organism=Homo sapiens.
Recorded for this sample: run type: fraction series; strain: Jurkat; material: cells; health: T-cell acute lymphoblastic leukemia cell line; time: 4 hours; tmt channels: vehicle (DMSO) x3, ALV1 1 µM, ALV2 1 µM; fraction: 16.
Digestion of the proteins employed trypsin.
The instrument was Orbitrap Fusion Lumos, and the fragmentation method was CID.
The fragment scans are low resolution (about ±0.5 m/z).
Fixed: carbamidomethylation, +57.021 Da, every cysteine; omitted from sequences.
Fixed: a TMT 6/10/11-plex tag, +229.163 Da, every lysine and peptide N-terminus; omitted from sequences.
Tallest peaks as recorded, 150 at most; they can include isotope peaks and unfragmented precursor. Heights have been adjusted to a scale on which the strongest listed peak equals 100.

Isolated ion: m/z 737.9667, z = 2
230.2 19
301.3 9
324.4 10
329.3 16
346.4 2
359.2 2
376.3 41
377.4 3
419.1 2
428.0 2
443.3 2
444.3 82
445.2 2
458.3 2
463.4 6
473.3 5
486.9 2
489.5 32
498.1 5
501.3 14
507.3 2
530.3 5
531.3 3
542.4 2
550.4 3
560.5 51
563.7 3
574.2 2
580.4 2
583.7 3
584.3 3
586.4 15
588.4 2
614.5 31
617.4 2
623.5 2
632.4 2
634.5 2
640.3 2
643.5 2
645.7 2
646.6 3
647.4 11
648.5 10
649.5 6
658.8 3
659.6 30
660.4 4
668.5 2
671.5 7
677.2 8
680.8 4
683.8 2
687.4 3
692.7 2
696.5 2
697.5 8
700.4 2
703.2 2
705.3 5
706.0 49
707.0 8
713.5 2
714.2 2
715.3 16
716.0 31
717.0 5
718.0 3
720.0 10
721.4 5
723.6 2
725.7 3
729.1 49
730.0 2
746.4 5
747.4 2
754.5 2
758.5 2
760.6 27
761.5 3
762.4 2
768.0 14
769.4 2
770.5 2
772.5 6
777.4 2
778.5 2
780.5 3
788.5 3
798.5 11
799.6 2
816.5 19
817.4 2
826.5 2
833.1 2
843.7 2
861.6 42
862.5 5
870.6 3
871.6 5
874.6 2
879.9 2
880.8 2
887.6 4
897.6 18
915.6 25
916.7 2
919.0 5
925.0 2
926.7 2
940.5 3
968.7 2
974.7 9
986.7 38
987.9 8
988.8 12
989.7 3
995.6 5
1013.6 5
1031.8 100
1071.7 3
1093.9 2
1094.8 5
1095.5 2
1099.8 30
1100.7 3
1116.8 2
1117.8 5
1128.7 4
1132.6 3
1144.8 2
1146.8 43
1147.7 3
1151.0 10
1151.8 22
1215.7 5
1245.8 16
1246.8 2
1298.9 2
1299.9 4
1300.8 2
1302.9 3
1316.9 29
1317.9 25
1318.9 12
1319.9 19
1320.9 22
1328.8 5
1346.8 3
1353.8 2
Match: VN[Deamidated]GLTTVALK, very strong
Modified residues: deamidation on N2
Elemental formula: C61[13C]8H121N13[15N]2O19
Calculated monoisotopic mass: 1473.9172 Da
Precursor error: +1.1 ppm
Cleavages seen: 9 of 9
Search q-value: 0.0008
Order not shown by the fragments: none
Ion assignments:
376.3,y1
489.5,y2
560.5,y3
659.6,y4
760.6,y5
861.6,y6
974.7,y7
1031.8,y8
1146.8,y9
329.3,b1
444.3,b2
501.3,b3
614.5,b4
816.5,b6
915.6,b7
986.7,b8
1099.8,b9
843.7,y6-H2O
1128.7,y9-H2O
697.5,b5-H2O
798.5,b6-H2O
897.6,b7-H2O
968.7,b8-H2O
301.3,a1
473.3,a3
586.4,a4
887.6,a7
1071.7,a9
729.1,p-H2O++
377.4,y1 isotope
445.2,b2 isotope
660.4,y4 isotope
761.5,y5 isotope
817.4,b6 isotope
862.5,y6 isotope
916.7,b7 isotope
1100.7,b9 isotope
1147.7,y9 isotope